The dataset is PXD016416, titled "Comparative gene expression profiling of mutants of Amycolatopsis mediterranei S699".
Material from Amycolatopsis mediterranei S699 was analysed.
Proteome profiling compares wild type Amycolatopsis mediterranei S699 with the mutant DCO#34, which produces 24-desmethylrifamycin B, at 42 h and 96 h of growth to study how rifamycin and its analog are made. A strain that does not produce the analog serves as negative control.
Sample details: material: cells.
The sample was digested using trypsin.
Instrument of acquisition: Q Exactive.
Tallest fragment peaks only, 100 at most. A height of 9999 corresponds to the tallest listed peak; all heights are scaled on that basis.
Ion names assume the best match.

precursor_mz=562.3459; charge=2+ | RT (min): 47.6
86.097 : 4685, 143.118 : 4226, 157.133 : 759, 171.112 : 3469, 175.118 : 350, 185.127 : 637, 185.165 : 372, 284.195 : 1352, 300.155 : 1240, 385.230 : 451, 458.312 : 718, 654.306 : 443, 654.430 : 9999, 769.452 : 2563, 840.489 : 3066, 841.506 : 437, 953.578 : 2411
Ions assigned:
- y1, 175.118
- y4, 458.312
- y6, 654.430
- y7, 769.452
- y7(2+), 385.230
- y8, 840.489
- y9, 953.578
- b2, 171.112
- b3, 284.195
- a2, 143.118
- int LA-CO, 157.133
- int LA, 185.127
- int LAD, 300.155
- Imm-L/I, 86.097
Leading candidate: AVLADPVGLLR
Match confidence: very high
PTMs: none | Elemental formula: C51H90N14O14 | Calculated mass: 1122.6761 Da | Explained intensity: 97% | Bond coverage: 6 of 10 | Residues the ladder does not order: A1-V2, P6-V7, G8-L10